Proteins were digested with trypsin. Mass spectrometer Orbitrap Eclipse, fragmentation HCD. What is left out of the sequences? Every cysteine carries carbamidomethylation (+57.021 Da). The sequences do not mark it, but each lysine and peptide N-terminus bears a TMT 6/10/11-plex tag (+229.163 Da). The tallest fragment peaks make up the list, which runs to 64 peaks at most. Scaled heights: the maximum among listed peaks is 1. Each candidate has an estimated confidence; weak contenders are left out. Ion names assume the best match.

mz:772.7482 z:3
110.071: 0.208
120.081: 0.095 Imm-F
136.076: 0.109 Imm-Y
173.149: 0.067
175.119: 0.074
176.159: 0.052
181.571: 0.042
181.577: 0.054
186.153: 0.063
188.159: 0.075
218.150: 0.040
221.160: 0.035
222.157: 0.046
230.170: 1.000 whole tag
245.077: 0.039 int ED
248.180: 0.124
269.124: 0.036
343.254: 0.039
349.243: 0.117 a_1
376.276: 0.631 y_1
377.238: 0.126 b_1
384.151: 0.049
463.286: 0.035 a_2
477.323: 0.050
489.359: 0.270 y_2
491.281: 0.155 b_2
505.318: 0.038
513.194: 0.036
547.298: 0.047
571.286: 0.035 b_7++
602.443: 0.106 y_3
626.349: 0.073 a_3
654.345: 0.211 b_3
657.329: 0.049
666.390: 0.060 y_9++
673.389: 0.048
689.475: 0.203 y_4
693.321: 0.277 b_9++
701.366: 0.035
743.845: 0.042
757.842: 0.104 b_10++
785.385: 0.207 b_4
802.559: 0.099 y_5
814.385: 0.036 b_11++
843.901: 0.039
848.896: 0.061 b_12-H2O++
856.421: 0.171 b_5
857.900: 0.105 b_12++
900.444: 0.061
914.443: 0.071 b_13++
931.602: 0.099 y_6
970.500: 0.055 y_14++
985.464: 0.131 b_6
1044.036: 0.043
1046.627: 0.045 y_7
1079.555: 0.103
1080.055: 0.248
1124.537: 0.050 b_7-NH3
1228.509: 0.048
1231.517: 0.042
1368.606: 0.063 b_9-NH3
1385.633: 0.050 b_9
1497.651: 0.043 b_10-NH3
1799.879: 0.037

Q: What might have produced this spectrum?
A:
  FNYMAEREDELSLIK - very high, 99%

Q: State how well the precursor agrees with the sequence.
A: We calculate m/z 772.7485, so the error is -0.4 ppm.